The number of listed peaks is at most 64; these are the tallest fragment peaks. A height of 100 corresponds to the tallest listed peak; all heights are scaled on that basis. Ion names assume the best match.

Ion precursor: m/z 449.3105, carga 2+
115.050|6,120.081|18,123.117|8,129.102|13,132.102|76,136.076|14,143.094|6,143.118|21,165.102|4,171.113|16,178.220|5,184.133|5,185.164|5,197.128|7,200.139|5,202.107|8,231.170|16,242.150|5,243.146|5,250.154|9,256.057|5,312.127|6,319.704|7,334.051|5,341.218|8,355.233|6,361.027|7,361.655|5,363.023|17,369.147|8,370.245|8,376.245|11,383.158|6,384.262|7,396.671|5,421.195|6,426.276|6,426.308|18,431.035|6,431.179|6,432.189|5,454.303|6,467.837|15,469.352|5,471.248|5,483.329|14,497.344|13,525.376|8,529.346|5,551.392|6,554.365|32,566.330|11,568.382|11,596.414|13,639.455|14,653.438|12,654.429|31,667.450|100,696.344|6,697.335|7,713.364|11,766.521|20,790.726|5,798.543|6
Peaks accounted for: y1 +I = 132.10, y2 +V = 231.17, y8 = 798.54, b2 +VA = 171.11, b3 +A = 242.15, b4 +K = 370.25, b5 +I = 483.33, b6 +A = 554.37, b7 +L = 667.45, b8 +V = 766.52, a2 = 143.12, a7 = 639.46, int(AK) = 200.14, int(AAKI) = 384.26, int(KIAL) = 426.31
Peptide matches:
1. VAAKIALVI [99%]
Mods: none
Elemental formula: C43H80N10O10
Calculated mass: 896.6059 Da
Mass error: +0.6 ppm
Matched intensity: 47%
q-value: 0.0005

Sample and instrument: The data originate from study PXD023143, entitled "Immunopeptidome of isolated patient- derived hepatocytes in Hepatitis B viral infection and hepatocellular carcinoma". Biological source: Homo sapiens. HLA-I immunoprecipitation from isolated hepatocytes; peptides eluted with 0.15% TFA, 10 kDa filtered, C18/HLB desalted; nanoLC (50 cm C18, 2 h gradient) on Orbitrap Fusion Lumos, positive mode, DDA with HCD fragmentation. The sample: extract: HLA-I bound peptides (immunoprecipitation). Protease digestion: not performed. Mass spectrometer Orbitrap Fusion Lumos, fragmentation HCD.